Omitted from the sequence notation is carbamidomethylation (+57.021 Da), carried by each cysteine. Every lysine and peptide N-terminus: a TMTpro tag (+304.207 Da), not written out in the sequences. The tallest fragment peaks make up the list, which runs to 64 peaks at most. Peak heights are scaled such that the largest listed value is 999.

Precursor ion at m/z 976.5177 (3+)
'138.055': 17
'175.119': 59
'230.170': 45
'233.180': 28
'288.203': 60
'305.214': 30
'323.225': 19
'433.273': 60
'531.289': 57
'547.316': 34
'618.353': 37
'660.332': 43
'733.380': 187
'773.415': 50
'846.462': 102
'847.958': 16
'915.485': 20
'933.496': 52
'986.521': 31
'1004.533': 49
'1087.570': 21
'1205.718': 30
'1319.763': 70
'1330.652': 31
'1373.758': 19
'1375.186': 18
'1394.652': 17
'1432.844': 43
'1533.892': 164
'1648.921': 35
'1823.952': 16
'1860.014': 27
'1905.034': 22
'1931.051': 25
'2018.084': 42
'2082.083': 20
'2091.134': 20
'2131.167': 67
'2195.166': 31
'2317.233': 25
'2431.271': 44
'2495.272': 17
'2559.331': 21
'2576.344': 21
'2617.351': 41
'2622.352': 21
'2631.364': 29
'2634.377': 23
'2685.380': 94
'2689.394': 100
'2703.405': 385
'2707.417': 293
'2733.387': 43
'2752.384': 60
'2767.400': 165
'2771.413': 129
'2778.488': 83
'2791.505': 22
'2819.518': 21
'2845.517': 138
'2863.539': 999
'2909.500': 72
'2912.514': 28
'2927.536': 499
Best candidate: QNADISAM[Oxidation]QDTINKLENELR (near certain)
Modified residues: oxidation on M8; Calculated monoisotopic mass: 2926.5315 Da; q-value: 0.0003; Protein: Neurofilament light polypeptide (Nefl, P19527); Protein positions: 341-360; Measured neutral mass: 2926.531 Da; Residues the ladder does not order: M8-Q9, N17-E18
Identified fragments: 2927.536 -> prec; 733.380 -> b4; 1533.892 -> y10; 846.462 -> b5; 1319.763 -> y8; 2131.167 -> y16-CH4SO; 288.203 -> y2; 433.273 -> b1; 175.119 -> y1; 531.289 -> y4; 933.496 -> b6; 773.415 -> y6; 1004.533 -> b7; 2431.271 -> y19-CH4SO; 660.332 -> y5; 1432.844 -> y9; 2018.084 -> y15-CH4SO; 618.353 -> b3; 1648.921 -> y11; 547.316 -> b2; 986.521 -> b7-H2O; 1330.652 -> b10-CH4SO; 2195.166 -> y16; 305.214 -> whole tag; 1205.718 -> y7; 1860.014 -> y13-CH4SO; 2317.233 -> y18-CH4SO; 1931.051 -> y14-CH4SO; 1087.570 -> b8-CH4SO; 2576.344 -> b18-CH4SO; 2622.352 -> b18-H2O; 915.485 -> b6-H2O; 2091.134 -> b14-CH4SO; 2082.083 -> y15; 2495.272 -> y19; 1394.652 -> b10

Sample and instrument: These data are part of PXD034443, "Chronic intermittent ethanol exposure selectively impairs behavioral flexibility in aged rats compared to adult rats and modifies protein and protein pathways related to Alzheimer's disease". The biological material was derived from Rattus norvegicus. Recorded for this sample: material: hippocampus; time: aged (70 weeks old at start); tmt mix: ethanol gavage and water gavage rats; fraction: 18. Proteins were subjected to digestion with trypsin. Measurements were performed with Q Exactive HF as the instrument.